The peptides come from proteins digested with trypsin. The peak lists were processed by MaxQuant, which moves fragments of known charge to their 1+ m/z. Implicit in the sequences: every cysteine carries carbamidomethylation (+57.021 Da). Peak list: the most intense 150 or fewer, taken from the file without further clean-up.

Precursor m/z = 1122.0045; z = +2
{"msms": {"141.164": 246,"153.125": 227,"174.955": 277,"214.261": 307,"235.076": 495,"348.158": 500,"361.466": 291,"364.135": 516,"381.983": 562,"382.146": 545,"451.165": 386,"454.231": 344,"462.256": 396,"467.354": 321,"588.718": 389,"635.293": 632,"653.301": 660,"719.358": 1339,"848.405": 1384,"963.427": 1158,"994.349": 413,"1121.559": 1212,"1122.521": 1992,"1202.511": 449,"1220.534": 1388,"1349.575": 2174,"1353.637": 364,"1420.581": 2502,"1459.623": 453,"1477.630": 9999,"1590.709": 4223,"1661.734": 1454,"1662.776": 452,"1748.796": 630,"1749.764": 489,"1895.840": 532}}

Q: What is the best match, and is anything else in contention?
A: LSM(ox)FSALGAEEQDEEQDTVK
Chance of being right: 99%
Alternative assignments: none in contention

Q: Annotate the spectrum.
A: 235.076 [int(SM(ox))], 348.158 [b3], 364.135 [int(SM(ox)F-H2O)], 382.146 [int(SM(ox)F)], 462.256 [y4], 635.293 [b6-H2O], 653.301 [b6], 719.358 [y6], 848.405 [y7], 963.427 [y8], 1202.511 [y10-H2O], 1220.534 [y10], 1349.575 [y11], 1420.581 [y12], 1459.623 [y13-H2O], 1477.630 [y13], 1590.709 [y14], 1661.734 [y15], 1748.796 [y16], 1895.840 [y17]

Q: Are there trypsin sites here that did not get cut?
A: No.